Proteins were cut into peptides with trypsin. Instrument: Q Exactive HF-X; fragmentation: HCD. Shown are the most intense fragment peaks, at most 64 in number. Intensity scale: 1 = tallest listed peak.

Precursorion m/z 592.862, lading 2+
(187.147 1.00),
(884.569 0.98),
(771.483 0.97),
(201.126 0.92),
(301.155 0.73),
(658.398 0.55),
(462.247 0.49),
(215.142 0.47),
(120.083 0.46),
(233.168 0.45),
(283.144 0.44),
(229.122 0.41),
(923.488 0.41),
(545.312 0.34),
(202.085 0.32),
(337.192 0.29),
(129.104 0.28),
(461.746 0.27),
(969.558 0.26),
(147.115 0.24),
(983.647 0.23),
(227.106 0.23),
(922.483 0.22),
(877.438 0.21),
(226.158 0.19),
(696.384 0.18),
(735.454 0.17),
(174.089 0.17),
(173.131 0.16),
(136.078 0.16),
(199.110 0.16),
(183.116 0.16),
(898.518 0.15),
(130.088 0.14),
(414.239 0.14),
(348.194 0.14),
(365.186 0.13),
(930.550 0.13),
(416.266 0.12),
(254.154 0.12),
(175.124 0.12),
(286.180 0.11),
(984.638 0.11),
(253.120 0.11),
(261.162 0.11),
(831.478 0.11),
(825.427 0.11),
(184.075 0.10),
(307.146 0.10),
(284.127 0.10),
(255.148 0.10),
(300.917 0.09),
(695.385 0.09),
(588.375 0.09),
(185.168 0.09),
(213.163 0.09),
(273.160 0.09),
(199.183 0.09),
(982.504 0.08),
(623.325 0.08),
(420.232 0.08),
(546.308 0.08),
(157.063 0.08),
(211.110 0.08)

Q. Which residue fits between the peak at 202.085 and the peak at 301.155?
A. A residue mass of 99.068, that of valine (V), matches the observed gap of 99.070.

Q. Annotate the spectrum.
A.
884.569,y7
771.483,y6
301.155,b3
658.398,y5
283.144,b3-H2O
545.312,y4
202.085,b2
983.647,y8
174.089,a2
414.239,b4
416.266,y3
175.124,y1
184.075,b2-H2O
284.127,b3-NH3
273.160,a3

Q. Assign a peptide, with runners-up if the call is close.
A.
#1 NSVILLEQIR 0.99